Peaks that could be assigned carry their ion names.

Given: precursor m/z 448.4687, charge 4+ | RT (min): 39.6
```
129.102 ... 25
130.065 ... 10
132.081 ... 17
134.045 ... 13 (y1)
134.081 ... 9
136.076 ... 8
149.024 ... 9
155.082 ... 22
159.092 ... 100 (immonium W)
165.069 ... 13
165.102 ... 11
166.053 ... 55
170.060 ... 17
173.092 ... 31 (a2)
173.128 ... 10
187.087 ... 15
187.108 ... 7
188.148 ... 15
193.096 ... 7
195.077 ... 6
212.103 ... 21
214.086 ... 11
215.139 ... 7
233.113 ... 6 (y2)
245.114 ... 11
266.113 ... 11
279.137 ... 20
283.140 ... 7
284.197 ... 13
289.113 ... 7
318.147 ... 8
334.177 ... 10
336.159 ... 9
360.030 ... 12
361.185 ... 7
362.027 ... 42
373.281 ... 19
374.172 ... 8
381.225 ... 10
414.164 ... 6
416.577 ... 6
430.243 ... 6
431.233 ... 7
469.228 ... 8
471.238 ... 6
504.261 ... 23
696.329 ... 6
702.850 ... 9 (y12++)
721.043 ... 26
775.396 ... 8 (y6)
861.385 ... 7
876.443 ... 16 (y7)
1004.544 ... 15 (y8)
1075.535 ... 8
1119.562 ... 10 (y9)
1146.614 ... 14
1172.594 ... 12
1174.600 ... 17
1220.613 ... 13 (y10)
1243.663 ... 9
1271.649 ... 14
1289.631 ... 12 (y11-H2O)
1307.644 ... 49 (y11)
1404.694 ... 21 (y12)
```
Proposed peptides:
  EAWPSTDKTKREEVD, probability 0.99
Chemical formula: C76H119N21O29
Calculated mass: 1789.8483 Da
Intensity explained: 31%
Observed mass: 1789.846 Da
Order taken from the database: E1-W3, K10-E13

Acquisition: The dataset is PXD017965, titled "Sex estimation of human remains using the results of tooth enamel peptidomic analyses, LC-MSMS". The sample analysed here came from Homo sapiens. Recorded for this sample: material: tooth enamel (archaeological remains). Undigested sample; no protease applied. Instrument: Q Exactive.